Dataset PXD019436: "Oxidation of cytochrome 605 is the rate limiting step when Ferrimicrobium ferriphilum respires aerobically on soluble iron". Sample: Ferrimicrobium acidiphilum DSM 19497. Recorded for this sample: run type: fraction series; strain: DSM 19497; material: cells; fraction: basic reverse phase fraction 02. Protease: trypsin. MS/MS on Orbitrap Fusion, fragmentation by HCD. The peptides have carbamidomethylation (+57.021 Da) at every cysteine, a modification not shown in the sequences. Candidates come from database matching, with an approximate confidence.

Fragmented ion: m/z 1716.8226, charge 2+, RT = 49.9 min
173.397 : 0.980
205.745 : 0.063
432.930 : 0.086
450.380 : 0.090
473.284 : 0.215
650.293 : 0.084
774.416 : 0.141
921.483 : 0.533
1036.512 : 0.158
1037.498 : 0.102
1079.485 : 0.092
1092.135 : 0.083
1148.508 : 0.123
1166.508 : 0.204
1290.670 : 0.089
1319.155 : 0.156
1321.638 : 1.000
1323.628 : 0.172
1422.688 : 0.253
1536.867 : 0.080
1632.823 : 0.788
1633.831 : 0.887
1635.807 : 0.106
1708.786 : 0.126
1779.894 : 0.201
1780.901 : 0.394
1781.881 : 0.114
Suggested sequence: GGTAYFAEGPGASPNYIFPLTPSTN[+0.9840]FSVDNLAR
Probability correct: 0.90
Modifications: deamidation on N25
Calculated monoisotopic mass: 3431.6310 Da
Precursor mass error: -0.1 ppm
Intensity explained: 69%
Cleavages seen: 10 of 32
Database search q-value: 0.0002
From protein: Periplasmic oligopeptide-binding protein (oppA, A0A0D8FXN5)
Position in protein: 56-88
Protein's organism: Ferrimicrobium acidiphilum
Neutral mass: 3431.631 Da
Fragment assignments:
473.28 → y(4)
650.29 → b(7)-H2O
774.42 → y(7)
921.48 → y(8)
1036.51 → y(9)
1079.49 → b(12)
1148.51 → b(13)-H2O
1166.51 → b(13)
1321.64 → y(12)
1422.69 → y(13)
1632.82 → y(15)
1633.83 → y(15) isotope
1779.89 → y(16)
1780.90 → y(16) isotope